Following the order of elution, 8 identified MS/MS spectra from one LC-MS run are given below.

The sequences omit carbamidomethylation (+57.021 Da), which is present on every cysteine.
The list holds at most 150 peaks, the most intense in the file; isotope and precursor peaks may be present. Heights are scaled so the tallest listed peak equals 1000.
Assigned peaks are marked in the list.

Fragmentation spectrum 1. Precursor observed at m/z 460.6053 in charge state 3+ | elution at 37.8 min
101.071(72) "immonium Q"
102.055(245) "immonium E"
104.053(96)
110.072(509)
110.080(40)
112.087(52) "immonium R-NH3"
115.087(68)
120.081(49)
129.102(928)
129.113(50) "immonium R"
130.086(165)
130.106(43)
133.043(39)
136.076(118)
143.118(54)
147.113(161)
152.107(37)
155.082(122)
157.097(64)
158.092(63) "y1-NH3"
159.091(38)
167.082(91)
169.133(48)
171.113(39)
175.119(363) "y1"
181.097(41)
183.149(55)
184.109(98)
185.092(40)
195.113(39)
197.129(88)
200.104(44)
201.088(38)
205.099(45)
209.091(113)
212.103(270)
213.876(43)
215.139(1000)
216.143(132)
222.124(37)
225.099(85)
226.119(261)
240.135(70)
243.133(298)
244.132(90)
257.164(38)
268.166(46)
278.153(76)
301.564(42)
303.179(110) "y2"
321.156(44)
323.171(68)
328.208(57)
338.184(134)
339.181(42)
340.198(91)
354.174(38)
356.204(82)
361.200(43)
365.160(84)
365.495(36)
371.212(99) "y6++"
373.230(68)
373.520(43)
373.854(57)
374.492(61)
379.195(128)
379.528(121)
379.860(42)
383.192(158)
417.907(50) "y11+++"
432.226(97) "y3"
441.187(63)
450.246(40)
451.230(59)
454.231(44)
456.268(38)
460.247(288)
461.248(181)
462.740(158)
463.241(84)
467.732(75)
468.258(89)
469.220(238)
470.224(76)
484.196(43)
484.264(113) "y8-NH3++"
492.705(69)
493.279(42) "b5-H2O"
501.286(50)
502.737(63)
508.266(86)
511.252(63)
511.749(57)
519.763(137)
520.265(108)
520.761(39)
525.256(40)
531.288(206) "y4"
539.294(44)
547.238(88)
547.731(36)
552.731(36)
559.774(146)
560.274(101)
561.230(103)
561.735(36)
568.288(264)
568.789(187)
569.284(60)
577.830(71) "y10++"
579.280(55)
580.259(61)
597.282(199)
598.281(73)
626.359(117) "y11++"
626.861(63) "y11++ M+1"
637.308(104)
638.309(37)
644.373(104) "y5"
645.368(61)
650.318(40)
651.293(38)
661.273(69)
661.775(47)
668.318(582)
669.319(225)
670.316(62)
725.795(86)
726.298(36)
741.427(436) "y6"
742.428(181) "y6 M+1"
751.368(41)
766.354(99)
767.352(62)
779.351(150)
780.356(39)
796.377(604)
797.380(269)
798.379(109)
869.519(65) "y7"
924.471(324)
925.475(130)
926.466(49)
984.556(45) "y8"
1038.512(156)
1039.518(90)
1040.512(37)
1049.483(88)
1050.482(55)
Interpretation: KPGLDKPLVEQR (fairly high)
Precursor error: +0.6 ppm | Matched intensity: 15% | Precursor neutral mass: 1378.794 Da
Probably co-isolated: LEPNKQAQMYR [z=3] - 243.13 [b2], 338.18 [y2], 454.23 [b4], 469.22 [y3], 597.28 [y4], 668.32 [y5], 796.38 [y6], 924.47 [y7], 1038.51 [y8]

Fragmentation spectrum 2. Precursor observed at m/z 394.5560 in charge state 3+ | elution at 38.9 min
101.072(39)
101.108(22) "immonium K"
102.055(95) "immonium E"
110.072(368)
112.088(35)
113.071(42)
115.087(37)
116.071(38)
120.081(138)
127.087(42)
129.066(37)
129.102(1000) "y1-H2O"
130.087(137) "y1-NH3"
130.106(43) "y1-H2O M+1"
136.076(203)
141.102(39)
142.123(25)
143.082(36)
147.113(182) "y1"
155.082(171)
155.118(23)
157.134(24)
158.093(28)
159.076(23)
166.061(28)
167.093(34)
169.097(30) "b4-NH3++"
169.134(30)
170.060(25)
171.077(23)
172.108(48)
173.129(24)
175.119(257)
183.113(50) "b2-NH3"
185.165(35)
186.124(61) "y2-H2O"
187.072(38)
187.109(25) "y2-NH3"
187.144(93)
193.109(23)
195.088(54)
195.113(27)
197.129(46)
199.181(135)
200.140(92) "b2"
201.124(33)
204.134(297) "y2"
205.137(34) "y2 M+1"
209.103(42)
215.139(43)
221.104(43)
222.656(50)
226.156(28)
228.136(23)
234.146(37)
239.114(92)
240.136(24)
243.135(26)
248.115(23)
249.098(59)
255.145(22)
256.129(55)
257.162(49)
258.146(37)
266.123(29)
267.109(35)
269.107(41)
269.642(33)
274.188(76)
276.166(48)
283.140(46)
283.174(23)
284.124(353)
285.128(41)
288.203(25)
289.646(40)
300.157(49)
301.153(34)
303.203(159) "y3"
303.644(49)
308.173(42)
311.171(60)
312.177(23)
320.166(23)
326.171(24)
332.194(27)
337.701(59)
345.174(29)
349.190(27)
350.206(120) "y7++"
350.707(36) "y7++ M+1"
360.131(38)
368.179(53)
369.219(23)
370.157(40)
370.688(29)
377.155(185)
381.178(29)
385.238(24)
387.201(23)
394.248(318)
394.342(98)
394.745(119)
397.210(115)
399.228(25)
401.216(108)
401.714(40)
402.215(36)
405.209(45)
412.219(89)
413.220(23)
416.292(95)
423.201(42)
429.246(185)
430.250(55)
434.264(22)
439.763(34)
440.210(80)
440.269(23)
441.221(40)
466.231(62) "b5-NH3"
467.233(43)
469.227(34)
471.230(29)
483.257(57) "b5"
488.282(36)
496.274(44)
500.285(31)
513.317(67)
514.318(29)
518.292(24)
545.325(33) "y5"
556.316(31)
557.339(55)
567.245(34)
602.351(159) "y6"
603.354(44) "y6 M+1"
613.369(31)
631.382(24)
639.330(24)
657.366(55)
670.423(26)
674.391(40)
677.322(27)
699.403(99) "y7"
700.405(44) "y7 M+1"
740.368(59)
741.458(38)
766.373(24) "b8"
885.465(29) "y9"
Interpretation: AKPGEPGELVGK (high)
Precursor error: +0.8 ppm | Matched intensity: 30% | Precursor neutral mass: 1180.646 Da

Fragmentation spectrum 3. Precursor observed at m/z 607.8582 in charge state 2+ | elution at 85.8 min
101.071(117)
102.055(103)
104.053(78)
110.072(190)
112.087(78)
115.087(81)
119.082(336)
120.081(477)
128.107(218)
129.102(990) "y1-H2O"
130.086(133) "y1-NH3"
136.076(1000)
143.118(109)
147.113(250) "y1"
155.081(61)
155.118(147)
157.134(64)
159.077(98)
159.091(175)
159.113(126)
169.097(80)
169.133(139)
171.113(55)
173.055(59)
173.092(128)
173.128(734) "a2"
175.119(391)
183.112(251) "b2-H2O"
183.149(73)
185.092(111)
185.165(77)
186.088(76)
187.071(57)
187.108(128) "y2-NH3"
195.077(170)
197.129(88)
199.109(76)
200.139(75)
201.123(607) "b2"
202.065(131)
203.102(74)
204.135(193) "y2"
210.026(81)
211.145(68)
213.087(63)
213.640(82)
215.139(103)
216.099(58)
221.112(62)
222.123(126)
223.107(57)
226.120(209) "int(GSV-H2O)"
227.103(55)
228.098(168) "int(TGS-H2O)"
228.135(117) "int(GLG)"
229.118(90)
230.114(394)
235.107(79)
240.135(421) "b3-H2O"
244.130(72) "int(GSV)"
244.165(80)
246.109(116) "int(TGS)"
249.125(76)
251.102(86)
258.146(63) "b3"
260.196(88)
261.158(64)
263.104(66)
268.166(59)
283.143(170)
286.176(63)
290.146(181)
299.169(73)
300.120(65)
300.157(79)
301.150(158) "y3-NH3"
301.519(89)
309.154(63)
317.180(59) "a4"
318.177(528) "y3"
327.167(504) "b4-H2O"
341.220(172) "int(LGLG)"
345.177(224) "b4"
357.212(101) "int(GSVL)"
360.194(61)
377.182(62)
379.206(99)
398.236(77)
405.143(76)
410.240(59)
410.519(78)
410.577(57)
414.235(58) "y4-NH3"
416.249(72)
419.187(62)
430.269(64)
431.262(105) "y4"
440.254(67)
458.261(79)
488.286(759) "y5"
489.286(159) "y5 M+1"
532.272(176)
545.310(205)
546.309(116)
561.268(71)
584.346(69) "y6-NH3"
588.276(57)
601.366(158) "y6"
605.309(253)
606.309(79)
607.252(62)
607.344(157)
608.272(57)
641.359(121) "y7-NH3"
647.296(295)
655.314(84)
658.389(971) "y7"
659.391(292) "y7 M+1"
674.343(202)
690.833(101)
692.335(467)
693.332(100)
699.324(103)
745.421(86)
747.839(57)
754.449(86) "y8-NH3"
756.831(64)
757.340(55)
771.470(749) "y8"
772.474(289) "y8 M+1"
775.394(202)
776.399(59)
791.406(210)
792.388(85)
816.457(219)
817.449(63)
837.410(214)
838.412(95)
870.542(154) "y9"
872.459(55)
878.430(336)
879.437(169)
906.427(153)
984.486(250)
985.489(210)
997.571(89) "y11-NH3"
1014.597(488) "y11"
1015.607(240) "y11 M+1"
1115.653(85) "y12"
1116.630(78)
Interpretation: VTGSVLGLGINGK (high)
Precursor error: -1.0 ppm | Matched intensity: 44% | Precursor neutral mass: 1213.702 Da
Probably co-isolated: TQFYEGPPFK [z=2] - 230.11 [b2], 377.18 [b3], 545.31 [y5], 837.41 [y7], 984.49 [y8]

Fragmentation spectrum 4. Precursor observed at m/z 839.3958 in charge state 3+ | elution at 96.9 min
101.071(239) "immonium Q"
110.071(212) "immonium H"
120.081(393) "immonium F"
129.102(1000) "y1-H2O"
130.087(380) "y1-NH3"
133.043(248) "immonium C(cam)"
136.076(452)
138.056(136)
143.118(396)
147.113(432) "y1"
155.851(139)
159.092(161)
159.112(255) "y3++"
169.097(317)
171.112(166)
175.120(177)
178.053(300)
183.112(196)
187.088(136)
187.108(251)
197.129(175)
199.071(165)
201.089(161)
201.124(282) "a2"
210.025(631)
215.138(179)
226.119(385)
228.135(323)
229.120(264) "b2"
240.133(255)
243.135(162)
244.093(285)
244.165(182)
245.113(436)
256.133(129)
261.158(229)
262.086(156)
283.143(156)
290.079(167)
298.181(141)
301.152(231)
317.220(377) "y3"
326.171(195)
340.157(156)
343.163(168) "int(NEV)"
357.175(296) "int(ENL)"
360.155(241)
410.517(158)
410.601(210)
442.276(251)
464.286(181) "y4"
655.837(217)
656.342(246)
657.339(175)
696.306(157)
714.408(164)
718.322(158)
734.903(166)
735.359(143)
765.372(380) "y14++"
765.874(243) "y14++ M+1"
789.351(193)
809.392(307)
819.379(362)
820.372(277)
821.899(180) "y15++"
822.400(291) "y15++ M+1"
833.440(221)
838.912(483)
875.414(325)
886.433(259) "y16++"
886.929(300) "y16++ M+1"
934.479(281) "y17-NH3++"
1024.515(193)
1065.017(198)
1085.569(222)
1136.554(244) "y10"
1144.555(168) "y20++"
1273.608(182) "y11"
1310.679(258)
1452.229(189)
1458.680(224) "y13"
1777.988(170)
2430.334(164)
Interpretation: LDCENLEIAGQHSNENEVFGIK (fairly high)
Precursor error: +0.3 ppm | Matched intensity: 36% | Precursor neutral mass: 2515.166 Da

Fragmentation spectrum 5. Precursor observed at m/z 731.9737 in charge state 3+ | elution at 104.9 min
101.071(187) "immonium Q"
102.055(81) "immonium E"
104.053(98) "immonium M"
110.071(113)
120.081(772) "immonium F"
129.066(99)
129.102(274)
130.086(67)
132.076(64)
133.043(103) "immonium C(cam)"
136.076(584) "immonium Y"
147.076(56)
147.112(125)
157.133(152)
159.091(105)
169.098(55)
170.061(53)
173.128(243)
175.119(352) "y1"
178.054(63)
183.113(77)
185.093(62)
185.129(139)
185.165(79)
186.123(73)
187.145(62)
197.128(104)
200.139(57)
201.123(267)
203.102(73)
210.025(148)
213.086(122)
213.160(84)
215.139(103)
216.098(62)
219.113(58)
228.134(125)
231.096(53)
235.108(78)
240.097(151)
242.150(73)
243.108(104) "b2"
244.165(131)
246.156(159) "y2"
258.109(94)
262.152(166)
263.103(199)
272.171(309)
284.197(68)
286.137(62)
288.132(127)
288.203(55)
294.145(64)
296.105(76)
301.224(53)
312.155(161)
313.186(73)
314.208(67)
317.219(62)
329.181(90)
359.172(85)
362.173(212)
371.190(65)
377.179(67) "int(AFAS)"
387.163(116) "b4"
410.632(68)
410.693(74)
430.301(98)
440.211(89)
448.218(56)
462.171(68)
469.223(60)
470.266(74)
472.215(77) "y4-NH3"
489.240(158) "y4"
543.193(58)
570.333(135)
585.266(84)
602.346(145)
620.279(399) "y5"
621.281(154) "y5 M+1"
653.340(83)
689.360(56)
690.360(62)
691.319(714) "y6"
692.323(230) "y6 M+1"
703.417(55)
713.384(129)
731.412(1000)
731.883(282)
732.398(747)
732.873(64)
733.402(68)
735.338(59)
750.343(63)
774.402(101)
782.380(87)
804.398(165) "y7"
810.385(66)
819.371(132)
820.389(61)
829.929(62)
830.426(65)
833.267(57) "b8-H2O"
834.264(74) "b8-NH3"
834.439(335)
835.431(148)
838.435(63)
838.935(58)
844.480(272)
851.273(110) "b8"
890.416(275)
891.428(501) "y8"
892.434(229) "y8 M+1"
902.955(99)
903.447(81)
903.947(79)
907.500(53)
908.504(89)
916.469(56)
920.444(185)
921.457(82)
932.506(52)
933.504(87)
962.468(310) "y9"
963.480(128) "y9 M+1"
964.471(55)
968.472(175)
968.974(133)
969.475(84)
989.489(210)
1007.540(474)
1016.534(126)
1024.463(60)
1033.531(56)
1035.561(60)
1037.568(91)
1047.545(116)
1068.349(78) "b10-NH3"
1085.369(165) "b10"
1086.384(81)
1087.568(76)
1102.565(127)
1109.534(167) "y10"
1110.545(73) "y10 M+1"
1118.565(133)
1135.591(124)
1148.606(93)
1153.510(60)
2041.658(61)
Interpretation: NQGSCGSCYAFASLAMNEAR (high)
Precursor error: -2.0 ppm | Matched intensity: 31% | Precursor neutral mass: 2192.899 Da

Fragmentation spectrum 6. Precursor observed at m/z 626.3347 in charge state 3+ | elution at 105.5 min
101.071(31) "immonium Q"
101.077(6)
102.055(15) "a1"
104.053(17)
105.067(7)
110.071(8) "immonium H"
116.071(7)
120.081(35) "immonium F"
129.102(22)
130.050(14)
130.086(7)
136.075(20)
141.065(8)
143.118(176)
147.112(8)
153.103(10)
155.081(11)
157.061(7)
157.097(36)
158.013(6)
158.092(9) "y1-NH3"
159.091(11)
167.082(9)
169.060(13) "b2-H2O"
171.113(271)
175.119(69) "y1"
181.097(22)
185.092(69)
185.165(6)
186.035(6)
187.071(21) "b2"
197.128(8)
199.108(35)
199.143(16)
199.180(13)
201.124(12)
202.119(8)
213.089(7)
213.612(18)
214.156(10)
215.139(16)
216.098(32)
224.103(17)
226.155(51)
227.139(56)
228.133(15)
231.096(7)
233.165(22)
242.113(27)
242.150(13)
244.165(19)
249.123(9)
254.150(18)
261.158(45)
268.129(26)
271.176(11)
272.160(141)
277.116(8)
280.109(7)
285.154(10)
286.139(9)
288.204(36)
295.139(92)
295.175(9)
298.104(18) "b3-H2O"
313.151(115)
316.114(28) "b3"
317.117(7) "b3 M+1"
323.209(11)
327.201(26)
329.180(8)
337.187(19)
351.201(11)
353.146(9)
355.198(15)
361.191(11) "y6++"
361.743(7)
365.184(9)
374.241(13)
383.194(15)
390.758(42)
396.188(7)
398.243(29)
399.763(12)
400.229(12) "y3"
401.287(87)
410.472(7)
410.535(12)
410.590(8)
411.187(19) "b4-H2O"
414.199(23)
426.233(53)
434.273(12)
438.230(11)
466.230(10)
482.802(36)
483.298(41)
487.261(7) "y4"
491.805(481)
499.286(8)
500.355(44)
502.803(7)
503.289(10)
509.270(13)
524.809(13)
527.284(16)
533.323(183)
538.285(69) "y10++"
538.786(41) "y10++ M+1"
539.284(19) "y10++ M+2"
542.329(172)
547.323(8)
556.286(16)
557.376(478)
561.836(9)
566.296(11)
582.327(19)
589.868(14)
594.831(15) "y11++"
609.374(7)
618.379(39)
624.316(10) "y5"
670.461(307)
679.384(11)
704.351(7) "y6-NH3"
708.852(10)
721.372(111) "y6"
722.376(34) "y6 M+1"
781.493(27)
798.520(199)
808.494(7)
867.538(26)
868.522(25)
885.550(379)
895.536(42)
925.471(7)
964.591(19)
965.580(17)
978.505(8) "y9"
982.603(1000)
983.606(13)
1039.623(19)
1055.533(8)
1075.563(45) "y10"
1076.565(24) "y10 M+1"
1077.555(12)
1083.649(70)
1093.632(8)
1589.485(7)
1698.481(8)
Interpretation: EGEIFLLPGSIPHSPQR (fairly high)
Precursor error: -1.1 ppm | Matched intensity: 10% | Precursor neutral mass: 1875.982 Da

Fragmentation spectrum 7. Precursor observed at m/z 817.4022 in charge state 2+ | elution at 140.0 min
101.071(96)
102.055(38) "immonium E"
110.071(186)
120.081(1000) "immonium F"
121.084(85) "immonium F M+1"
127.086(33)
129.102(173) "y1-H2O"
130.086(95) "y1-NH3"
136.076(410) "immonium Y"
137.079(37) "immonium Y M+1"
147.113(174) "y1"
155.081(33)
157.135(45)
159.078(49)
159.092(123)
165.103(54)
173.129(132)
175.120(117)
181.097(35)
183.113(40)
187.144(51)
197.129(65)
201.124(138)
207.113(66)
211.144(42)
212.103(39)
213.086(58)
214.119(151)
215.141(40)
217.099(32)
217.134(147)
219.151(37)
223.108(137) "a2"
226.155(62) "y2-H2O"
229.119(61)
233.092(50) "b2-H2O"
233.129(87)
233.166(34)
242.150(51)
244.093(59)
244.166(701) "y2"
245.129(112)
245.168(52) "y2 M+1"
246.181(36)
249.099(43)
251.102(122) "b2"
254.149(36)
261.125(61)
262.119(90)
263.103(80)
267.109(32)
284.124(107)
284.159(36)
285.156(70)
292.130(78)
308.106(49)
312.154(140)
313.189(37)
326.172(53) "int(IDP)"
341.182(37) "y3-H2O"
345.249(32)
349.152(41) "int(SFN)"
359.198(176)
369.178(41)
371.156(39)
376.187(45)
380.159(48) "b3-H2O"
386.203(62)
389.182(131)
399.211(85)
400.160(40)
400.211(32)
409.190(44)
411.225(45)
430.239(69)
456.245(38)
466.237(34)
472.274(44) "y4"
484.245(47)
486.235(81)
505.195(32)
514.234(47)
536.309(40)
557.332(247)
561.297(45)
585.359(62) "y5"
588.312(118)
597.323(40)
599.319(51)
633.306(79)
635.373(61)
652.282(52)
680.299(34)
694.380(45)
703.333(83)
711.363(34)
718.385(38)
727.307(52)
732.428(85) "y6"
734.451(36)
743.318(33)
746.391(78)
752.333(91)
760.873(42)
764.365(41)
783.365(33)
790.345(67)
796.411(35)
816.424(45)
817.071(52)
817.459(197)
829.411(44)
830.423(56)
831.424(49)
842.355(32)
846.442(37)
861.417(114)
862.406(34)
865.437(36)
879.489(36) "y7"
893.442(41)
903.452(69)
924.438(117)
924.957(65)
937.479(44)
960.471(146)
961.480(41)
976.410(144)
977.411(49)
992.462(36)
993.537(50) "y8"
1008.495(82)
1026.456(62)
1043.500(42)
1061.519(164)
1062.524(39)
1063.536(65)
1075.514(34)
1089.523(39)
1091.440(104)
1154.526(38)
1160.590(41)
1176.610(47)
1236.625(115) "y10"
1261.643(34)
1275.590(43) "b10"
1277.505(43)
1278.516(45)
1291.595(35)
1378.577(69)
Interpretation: YSFNENFFLIDPK (high)
Precursor error: +4.5 ppm | Matched intensity: 32% | Precursor neutral mass: 1632.790 Da

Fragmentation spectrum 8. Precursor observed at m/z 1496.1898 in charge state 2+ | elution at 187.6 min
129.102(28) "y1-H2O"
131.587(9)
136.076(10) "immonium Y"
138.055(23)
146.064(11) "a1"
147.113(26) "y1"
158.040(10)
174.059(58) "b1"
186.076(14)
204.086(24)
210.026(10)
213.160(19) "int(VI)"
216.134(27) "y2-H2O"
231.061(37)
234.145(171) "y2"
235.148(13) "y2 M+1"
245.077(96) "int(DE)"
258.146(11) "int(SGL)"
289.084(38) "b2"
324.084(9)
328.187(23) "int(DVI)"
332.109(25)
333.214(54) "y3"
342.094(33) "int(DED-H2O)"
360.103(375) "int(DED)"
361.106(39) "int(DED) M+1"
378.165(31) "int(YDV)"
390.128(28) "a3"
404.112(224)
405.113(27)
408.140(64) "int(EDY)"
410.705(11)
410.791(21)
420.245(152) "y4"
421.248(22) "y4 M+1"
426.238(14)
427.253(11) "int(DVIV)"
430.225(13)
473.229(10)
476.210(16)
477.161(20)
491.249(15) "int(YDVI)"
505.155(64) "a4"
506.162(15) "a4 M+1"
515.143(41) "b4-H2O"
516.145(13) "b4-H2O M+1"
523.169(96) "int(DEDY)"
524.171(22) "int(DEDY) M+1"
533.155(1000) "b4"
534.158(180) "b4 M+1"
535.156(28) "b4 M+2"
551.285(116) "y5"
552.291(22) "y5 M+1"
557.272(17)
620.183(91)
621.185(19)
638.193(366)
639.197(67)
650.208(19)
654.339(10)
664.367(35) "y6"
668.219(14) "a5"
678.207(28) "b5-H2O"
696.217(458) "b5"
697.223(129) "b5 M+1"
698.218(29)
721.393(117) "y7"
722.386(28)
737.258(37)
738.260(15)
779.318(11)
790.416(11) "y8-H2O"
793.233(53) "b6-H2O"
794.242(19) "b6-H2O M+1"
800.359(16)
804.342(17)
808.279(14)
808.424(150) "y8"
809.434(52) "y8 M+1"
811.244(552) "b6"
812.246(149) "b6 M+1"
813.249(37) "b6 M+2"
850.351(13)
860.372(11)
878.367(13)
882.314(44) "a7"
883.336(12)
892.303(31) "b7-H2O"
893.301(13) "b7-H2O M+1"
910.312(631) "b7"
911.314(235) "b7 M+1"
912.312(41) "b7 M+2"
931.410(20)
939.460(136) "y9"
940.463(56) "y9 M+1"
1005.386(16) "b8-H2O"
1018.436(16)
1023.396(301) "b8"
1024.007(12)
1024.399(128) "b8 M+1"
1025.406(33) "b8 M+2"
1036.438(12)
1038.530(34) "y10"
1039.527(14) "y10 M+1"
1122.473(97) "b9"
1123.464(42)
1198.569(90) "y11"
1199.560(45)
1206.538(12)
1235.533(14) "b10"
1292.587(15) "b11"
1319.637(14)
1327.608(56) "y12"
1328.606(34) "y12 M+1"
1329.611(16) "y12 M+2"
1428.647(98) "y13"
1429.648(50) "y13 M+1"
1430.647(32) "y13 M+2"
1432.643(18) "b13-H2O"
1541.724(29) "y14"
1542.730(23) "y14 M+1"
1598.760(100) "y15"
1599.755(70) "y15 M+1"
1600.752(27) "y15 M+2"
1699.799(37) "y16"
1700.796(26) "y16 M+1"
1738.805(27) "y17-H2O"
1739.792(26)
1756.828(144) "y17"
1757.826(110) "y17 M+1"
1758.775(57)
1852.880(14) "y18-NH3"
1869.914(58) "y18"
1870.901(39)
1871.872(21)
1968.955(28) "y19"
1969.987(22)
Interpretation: [+42.0106]-MDEDYDVIVLGTGLTECVMSGLMSVSK (fairly high)
Precursor error: +0.6 ppm | Matched intensity: 82% | Precursor neutral mass: 2990.365 Da

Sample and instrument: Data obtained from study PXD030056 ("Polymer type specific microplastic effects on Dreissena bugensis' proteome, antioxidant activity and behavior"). The sample originates from Dreissena rostriformis bugensis. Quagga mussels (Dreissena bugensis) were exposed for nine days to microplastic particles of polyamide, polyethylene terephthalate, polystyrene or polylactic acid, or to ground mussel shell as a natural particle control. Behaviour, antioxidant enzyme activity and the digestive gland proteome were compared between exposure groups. Recorded for this sample: material: digestive gland. Proteolysis was carried out with trypsin. The spectra were recorded on Q Exactive HF-X.